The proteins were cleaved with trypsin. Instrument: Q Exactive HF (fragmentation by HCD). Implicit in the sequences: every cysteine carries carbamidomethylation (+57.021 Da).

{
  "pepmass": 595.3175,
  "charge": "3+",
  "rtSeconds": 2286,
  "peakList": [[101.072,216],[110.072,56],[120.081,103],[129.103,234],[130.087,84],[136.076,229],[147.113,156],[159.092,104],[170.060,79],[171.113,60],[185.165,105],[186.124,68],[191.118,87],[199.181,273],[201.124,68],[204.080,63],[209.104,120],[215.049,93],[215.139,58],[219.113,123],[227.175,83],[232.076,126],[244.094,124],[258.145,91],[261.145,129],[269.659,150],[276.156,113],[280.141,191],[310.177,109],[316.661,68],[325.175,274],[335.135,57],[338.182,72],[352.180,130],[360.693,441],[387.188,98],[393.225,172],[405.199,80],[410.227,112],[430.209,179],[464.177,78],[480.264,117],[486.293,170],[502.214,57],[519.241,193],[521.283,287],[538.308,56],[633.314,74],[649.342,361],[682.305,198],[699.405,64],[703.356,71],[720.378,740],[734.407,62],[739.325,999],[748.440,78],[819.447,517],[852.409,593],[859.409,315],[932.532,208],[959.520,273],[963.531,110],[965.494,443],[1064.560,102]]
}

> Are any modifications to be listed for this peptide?
The answer is no.

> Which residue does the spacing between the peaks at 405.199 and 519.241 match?
The spacing comes out at 114.042. That corresponds to asparagine (N), residue mass 114.043.

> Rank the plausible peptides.
AHAIQQAVLLGYNEEK
Confidence: 0.99
Alternatives: none found

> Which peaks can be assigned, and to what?
147.113 = y1+ | 276.156 = y2+ | 405.199 = y3+ | 519.241 = y4+ | 682.305 = y5+ | 739.325 = y6+ | 852.409 = y7+ | 965.494 = y8+ | 1064.560 = y9+ | 209.104 = b2+ | 280.141 = b3+ | 393.225 = b4+ | 521.283 = b5+ | 261.145 = b5++ | 649.342 = b6+ | 325.175 = b6++ | 720.378 = b7+ | 360.693 = b7++ | 819.447 = b8+ | 410.227 = b8++ | 932.532 = b9+ | 129.103 = y1-H2O+ | 130.087 = y1-NH3+ | 258.145 = y2-H2O+ | 387.188 = y3-H2O+ | 502.214 = y4-NH3+ | 316.661 = b6-NH3++ | 703.356 = b7-NH3+ | 352.180 = b7-NH3++ | 171.113 = AV internal | 199.181 = LL-CO internal | 227.175 = LL internal | 244.094 = NE internal | 335.135 = GYN internal | 464.177 = GYNE internal | 101.072 = immonium Q | 110.072 = immonium H | 136.076 = immonium Y